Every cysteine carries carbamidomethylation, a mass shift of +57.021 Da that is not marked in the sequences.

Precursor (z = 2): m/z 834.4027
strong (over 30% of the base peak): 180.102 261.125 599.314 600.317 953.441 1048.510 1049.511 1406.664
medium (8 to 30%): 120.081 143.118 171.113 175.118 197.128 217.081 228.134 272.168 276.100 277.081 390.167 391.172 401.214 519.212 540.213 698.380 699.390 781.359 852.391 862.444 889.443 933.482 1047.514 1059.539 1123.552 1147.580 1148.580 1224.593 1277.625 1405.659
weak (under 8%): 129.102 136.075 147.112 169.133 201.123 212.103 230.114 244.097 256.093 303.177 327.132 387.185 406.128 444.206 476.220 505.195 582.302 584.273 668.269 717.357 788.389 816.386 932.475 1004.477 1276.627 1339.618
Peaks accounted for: 147.112 (y1 +K), 540.213 (y4 +M(+15.99)DM), 668.269 (y5 +Q), 781.359 (y6 +L), 852.391 (y7 +A), 953.441 (y8 +T), 1123.552 (y10 +GI), 1224.593 (y11 +T), 1339.618 (y12 +D), 171.113 (b2 +VA), 228.134 (b3 +G), 444.206 (b5 +TD), 129.102 (y1-H2O), 261.125 (y2-NH3), 717.357 (y6-CH4SO), 889.443 (y8-CH4SO), 1048.510 (y9-H2O), 143.118 (a2), 212.103 (internal-AGT-H2O), 230.114 (internal-AGT), 387.185 (internal-DTGI), 1049.511 (y9-H2O isotope)
Top candidate: VAGTDTGITALQM(+15.99)DMK
Confidence: possible, 60%
Alternatives: VAGTDTGITALQMDM(+15.99)K, possible, 40%
Positional isomers that this scan does not fully resolve.
Measured neutral mass: 1666.791 Da

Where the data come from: Sample conditions: organism: cyanobacterial consortium (Candidatus Phormidium alkaliphilum with heterotrophic bacteria); material: cell pellet; treatment: 13C-bicarbonate (2% 13C); setting: stirred photobioreactor, 16:8 h light:dark. The proteins had been digested by trypsin. The instrument was Q Exactive, and the fragmentation method was HCD.